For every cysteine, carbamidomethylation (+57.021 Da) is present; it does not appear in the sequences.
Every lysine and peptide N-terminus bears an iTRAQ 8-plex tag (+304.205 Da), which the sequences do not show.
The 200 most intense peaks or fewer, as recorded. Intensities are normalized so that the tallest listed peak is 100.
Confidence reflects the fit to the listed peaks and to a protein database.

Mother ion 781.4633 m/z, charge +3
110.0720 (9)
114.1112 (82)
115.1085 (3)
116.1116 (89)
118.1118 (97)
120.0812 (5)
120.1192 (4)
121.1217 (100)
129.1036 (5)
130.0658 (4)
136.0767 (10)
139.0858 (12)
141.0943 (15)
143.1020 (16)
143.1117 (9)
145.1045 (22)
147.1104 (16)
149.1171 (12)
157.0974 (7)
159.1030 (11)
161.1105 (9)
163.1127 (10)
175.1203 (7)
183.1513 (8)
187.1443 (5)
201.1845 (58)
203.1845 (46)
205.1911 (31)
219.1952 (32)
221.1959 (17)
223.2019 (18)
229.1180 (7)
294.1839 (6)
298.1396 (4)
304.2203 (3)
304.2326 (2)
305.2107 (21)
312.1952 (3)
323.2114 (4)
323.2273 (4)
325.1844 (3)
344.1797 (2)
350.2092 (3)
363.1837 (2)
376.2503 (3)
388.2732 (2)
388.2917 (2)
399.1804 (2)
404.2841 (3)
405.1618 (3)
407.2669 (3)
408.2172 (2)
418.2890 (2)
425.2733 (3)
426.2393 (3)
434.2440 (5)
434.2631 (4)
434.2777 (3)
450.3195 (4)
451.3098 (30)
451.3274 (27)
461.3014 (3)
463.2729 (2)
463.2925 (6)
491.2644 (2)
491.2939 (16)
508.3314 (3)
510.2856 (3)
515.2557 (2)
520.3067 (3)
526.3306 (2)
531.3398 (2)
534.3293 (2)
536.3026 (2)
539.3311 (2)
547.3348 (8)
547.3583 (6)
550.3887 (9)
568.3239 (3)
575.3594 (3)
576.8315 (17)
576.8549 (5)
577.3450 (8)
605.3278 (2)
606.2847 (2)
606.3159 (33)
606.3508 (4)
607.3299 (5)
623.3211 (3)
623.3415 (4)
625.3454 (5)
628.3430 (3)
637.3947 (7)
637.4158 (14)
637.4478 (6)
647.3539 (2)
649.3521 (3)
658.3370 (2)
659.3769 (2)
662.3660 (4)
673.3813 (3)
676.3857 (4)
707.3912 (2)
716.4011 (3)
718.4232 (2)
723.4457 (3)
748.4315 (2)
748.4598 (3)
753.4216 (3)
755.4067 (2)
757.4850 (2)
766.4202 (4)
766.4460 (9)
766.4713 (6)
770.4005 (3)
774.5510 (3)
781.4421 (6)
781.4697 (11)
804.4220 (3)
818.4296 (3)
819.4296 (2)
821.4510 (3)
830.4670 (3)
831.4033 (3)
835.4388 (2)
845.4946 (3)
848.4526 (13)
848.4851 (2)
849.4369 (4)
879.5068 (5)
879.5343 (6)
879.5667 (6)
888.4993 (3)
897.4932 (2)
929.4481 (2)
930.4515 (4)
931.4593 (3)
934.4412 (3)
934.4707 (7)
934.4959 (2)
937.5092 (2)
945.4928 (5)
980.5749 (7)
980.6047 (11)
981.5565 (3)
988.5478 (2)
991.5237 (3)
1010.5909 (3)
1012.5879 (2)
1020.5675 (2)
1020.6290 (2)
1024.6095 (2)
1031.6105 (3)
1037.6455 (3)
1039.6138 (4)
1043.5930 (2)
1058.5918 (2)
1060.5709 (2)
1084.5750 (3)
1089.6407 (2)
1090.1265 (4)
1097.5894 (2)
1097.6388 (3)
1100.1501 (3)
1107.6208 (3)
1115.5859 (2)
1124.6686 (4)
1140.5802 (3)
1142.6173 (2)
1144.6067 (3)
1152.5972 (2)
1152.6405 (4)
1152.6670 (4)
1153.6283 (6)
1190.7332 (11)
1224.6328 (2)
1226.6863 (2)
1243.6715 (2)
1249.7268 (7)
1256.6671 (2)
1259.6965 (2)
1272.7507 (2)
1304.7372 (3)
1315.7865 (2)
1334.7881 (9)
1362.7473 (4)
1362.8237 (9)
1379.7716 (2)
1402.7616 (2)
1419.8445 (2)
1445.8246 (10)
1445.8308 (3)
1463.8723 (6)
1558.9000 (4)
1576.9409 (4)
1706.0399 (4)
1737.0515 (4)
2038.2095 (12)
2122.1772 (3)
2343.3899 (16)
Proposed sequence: WDKNPLTLESVK, probability 0.99
PTMs: only the fixed ones | Matched intensity: 41% | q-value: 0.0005 | Source protein: Phosphoglucomutase 2 (PGM2, A0ABI7YVM4) | Residues: 25-36 | Species: Felis catus | Order taken from the database: K3-N4
Ion assignments:
114.1112 → reporter ion
115.1085 → reporter ion
116.1116 → reporter ion
118.1118 → reporter ion
120.1192 → reporter ion
121.1217 → reporter ion
294.1839 → internal PLT-H2O
312.1952 → internal PLT
426.2393 → internal NPLT
451.3098 → y1
463.2925 → a1
491.2939 → b1
547.3348 → y7 2+
550.3887 → y2
568.3239 → b4-NH3 2+
576.8315 → b4 2+
606.3159 → b2
637.4158 → y3
673.3813 → b6-NH3 2+
748.4598 → y4-H2O
757.4850 → internal KNPL
766.4713 → y4
781.4697 → parent 3+
879.5343 → y5
888.4993 → b10-NH3 2+
980.6047 → y6
1020.6290 → b3-H2O
1124.6686 → a4
1152.6670 → b4
1190.7332 → y8
1249.7268 → b5
1362.8237 → b6
1445.8246 → b7-H2O
1463.8723 → b7
1558.9000 → b8-H2O
1576.9409 → b8
1737.0515 → y10

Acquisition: The sample is from Felis catus. Sample conditions: time: 7 days post-infection. Protein digestion was performed with trypsin. The data come from TripleTOF 5600.